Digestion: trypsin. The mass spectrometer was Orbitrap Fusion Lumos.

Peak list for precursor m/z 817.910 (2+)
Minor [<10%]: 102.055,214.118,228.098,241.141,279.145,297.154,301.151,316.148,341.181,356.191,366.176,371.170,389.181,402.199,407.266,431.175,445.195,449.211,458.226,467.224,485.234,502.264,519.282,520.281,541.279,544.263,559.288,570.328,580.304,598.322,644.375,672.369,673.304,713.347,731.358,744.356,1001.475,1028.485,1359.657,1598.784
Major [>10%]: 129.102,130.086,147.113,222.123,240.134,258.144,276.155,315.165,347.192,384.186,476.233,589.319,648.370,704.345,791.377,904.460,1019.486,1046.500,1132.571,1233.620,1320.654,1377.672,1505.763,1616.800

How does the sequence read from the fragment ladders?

Since the precursor at m/z 817.910 has charge 2+, its neutral mass is 1633.805 Da.

We read the y series from the C-terminus, starting from water plus a proton (19.018):
y1 147.113: +128.095 = K
y2 276.155: +129.042 = E
y3 347.192: +71.037 = A
y4 476.233: +129.041 = E
y5 589.319: +113.086 = L/I
y6 704.345: +115.026 = D
y7 791.377: +87.032 = S
y8 904.460: +113.083 = L/I
y9 1019.486: +115.026 = D
y10 1132.571: +113.085 = L/I
y11 1233.620: +101.049 = T
y12 1320.654: +87.034 = S
y13 1377.672: +57.018 = G
y14 1505.763: +128.091 = K
Delta mass, final y ion to intact peptide (MH+): 129.05 = E

The b ladder begins at 1.007 (a proton) and is read from the N-terminus:
b2 258.144: +257.137 = a gap that could be E + K, or R + T
b3 315.165: +57.021 = G
b4 402.199: +87.034 = S
b? 731.358: +329.159 = unidentified residues
b? 1046.500: +315.142 = unidentified residues
b? 1359.657: +313.157 = unidentified residues
End of the b ladder to MH+ - H2O: 257.15 = a gap that could be E + K, or R + T

EKGSTLDLSDLEAEK is the matched peptide, and its calculated mass is 1633.805 Da. Note that the steps do not separate L from I.

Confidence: confident, 99%
Fragment matches: 147.113 is y1, 276.155 is y2, 347.192 is y3, 476.233 is y4, 589.319 is y5, 704.345 is y6, 791.377 is y7, 904.460 is y8, 1019.486 is y9, 1132.571 is y10, 1233.620 is y11, 1320.654 is y12, 1377.672 is y13, 1505.763 is y14, 258.144 is b2, 315.165 is b3, 402.199 is b4, 731.358 is b7, 1046.500 is b10, 1359.657 is b13, 129.102 is y1-H2O, 130.086 is y1-NH3, 458.226 is y4-H2O, 1001.475 is y9-H2O, 240.134 is b2-H2O, 297.154 is b3-H2O, 384.186 is b4-H2O, 485.234 is b5-H2O, 598.322 is b6-H2O, 713.347 is b7-H2O, 1028.485 is b10-H2O, 102.055 is a1, 316.148 is internal DLS, 431.175 is internal DLSD, 445.195 is internal SDLE